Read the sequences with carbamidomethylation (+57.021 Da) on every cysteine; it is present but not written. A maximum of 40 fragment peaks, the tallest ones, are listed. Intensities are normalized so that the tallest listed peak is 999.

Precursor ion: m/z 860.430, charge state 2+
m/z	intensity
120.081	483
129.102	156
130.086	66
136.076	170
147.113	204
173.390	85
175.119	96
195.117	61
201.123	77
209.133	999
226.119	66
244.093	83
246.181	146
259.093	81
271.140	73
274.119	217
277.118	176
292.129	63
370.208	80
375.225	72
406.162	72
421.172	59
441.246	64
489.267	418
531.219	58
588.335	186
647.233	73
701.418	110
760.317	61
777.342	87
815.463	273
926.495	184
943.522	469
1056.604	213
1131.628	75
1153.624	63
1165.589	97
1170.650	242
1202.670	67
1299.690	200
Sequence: GSFEENIQNLVNEVK, 0.99
Elemental formula: C74H118N20O27 | Calculated mass: 1718.8475 Da | Matched intensity: 69% | Bonds covered: 12 of 14 | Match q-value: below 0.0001 | Measured neutral mass: 1718.845 Da | Stretches of unproven order: G1-F3
Peak assignments: 120.081 is immonium F, 943.522 is y8, 489.267 is y4, 815.463 is y7, 1170.650 is y10, 274.119 is b3-H2O, 1056.604 is y9, 147.113 is y1, 1299.690 is y11, 588.335 is y5, 926.495 is y8-NH3, 277.118 is FE internal, 129.102 is y1-H2O, 246.181 is y2, 701.418 is y6, 777.342 is b7, 244.093 is EN internal, 259.093 is EE internal, 647.233 is b6-NH3, 375.225 is y3, 406.162 is FEE internal, 130.086 is y1-NH3, 441.246 is NLVN internal, 1153.624 is y10-NH3, 292.129 is b3, 760.317 is b7-NH3, 421.172 is b4

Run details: Fecal microbes isolated by differential centrifugation; triflic acid protein extraction, reduction, alkylation, trypsin digestion (or FP-probe streptavidin enrichment); C18 desalting; 4 h nano C18 gradient; Orbitrap Fusion DDA, MS1 120K, MS2 30K. Recorded for this sample: organism: human gut microbiota; material: fecal microbes (stool). The peptides come from proteins digested with trypsin. Spectra were recorded on Orbitrap Fusion using HCD fragmentation.